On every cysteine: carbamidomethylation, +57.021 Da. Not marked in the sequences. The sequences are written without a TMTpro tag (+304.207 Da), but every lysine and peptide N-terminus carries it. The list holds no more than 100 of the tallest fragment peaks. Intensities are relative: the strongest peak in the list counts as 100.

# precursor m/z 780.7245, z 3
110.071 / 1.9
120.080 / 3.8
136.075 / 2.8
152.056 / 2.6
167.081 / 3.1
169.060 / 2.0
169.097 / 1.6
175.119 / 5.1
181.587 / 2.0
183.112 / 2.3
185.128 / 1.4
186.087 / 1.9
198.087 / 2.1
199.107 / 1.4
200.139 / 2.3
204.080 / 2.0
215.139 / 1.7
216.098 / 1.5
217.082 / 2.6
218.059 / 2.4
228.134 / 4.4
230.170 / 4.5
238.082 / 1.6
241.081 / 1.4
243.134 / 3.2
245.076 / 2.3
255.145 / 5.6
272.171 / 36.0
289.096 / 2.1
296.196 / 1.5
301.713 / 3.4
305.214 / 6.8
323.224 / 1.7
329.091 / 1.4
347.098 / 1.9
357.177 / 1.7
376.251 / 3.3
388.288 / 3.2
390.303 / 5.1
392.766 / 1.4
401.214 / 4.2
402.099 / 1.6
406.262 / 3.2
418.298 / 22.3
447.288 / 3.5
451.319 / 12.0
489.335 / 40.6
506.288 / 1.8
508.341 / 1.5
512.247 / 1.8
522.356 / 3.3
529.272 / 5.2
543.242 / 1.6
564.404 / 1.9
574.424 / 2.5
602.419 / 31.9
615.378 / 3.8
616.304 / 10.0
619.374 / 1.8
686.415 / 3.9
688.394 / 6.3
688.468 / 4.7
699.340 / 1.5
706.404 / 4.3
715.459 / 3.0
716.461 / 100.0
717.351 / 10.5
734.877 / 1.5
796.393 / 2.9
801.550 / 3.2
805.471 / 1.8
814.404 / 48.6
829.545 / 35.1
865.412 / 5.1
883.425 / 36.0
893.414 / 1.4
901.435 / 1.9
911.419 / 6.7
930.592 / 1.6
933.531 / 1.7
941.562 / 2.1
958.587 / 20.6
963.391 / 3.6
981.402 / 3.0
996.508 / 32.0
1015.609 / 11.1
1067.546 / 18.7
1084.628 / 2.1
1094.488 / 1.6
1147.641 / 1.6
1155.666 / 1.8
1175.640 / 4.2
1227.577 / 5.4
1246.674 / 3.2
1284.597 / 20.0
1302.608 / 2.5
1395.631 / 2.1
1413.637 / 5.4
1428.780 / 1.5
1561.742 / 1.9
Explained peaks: 175.119 y1 +R, 272.171 y2 +P, 401.214 y3 +E, 529.272 y4 +Q, 616.304 y5 +S, 717.351 y6 +T, 814.404 y7 +P, 981.402 y8 +S[Phospho], 1094.488 y9 +L, 418.298 b1 +I, 489.335 b2 +A, 602.419 b3 +L, 716.461 b4 +N, 829.545 b5 +L, 958.587 b6 +E, 1015.609 b7 +G, 1175.640 b8 +C, 1246.674 b9 +A, 255.145 y2-NH3, 512.247 y4-NH3, 699.340 y6-H2O, 796.393 y7-H2O, 883.425 y8-H3PO4, 963.391 y8-H2O, 996.508 y9-H3PO4, 1067.546 y10-H3PO4, 1227.577 y11-H3PO4, 1284.597 y12-H3PO4, 1413.637 y13-H3PO4, 941.562 b6-NH3, 1428.780 b11-H3PO4, 390.303 a1, 574.424 a3, 688.468 a4, 801.550 a5, 930.592 a6, 1147.641 a8, 185.128 int(AL), 198.087 int(SQ-H2O), 199.107 int(PT), 200.139 int(LN-CO), 215.139 int(LE-CO), 216.098 int(SQ), 218.059 int(GC), 228.134 int(LN), 243.134 int(LE), 289.096 int(GCA), 357.177 int(NLE), 543.242 int(PTSQE), 305.214 intact tag
Match: IALNLEGCALS[Phospho]PTSQEPR 0.99
Calculated monoisotopic mass: 2339.1517 Da; Precursor mass error: -0.0 ppm; Intensity explained: 81%; Bonds covered: 17 of 17; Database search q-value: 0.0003; Protein match: Opioid growth factor receptor (Ogfr, Q99PG2); Protein's organism: Mus musculus; Precursor neutral mass: 2339.152 Da; Stretches of unproven order: none

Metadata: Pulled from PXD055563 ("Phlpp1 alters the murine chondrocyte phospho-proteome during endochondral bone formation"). The analysed material came from Mus musculus. Experimental condition: material: chondrocytes; extract: phosphopeptide enriched (Fe-NTA); fraction: 02. The proteins had been digested by trypsin. Source instrument: Orbitrap Fusion Lumos.